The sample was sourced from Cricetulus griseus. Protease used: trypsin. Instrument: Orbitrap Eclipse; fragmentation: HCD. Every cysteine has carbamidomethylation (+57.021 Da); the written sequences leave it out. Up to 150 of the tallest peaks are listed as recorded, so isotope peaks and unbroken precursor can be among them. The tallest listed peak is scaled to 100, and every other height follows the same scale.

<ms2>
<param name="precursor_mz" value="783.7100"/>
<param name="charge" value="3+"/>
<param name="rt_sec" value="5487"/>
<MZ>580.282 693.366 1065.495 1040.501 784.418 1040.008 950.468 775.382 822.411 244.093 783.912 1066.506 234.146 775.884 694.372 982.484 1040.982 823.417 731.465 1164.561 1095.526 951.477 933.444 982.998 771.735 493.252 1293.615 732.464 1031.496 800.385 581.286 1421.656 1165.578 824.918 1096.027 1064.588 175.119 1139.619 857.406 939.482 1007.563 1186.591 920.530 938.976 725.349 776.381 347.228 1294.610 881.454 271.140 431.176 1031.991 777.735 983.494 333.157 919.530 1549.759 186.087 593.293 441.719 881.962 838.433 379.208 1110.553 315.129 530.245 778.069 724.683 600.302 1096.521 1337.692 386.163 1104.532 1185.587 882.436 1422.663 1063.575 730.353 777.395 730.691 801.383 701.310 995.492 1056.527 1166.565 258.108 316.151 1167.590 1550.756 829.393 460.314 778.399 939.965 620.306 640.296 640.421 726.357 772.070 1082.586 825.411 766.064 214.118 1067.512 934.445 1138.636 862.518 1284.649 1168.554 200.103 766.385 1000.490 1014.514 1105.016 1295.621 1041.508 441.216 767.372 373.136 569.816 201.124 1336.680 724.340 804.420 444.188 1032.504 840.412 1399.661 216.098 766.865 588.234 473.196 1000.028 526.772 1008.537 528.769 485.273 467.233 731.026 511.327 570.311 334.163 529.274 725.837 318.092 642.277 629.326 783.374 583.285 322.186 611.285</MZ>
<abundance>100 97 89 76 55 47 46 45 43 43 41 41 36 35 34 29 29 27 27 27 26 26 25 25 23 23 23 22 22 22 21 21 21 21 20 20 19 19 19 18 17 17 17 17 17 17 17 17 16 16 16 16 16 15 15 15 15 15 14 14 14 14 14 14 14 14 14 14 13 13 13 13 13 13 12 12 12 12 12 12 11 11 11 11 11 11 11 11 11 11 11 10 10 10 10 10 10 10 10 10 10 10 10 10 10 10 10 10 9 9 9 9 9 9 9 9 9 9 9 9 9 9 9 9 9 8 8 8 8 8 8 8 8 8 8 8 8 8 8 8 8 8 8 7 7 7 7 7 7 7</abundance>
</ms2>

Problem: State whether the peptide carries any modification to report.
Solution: No, none.

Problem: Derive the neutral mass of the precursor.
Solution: Multiplying (m/z − 1.00728) by 3 gives a neutral mass of 2348.108 Da.

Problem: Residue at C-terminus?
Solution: R (arginine).

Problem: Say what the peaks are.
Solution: y5 at 580.282 | y6 at 693.366 | y9 at 1065.495 | y18^2 at 1040.008 | y8 at 950.468 | y13^2 at 775.382 | y7 at 822.411 | int. QD at 244.093 | y9 M+1 at 1066.506 | y13^2 M+1 at 775.884 | y6 M+1 at 694.372 | y17^2 at 982.484 | y7 M+1 at 823.417 | y10 at 1164.561 | y19-NH3^2 at 1095.526 | y8 M+1 at 951.477 | y8-NH3 at 933.444 | y4 at 493.252 | y11 at 1293.615 | y18-NH3^2 at 1031.496 | b8 at 800.385 | y5 M+1 at 581.286 | y12 at 1421.656 | y14^2 at 824.918 | y19-NH3^2 M+1 at 1096.027 | y1 at 175.119 | y16^2 M+1 at 939.482 | b11 M+1 at 1186.591 | y16^2 at 938.976 | y13^2 M+2 at 776.381 | y11 M+1 at 1294.610 | y15^2 at 881.454 | b3 at 271.140 | int. DSDL at 431.176 | y18-NH3^2 M+1 at 1031.991 | y13 at 1549.759 | b11^2 at 593.293 | y15^2 M+1 at 881.962 | y3 at 379.208 | int. AQD at 315.129 | y19-NH3^2 M+2 at 1096.521 | b4 at 386.163 | b11 at 1185.587 | y12 M+1 at 1422.663 | b8 M+1 at 801.383 | b7 at 701.310 | b10 at 1056.527 | int. QE at 258.108 | int. SDL at 316.151 | y13 M+1 at 1550.756 | y9 M+2 at 1067.512 | y8-NH3 M+1 at 934.445 | b12 at 1284.649 | b11-NH3 at 1168.554 | int. AQ at 200.103 | y13-H2O^2 at 766.385 | y11 M+2 at 1295.621 | y13-NH3^2 M+1 at 767.372 | int. DQE at 373.136 | int. LS at 201.124 | b13 at 1399.661 | int. QD-CO at 216.098 | y13-NH3^2 at 766.865 | b6 at 588.234 | b5 at 473.196 | b10^2 at 528.769 | int. VKQE at 485.273 | y8-NH3^2 at 467.233 | b10^2 M+1 at 529.274 | int. DSD at 318.092 | y2 at 322.186

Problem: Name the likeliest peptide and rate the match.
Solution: AAQDSDLVKQEVDQELSNGFR
Posterior probability: 99%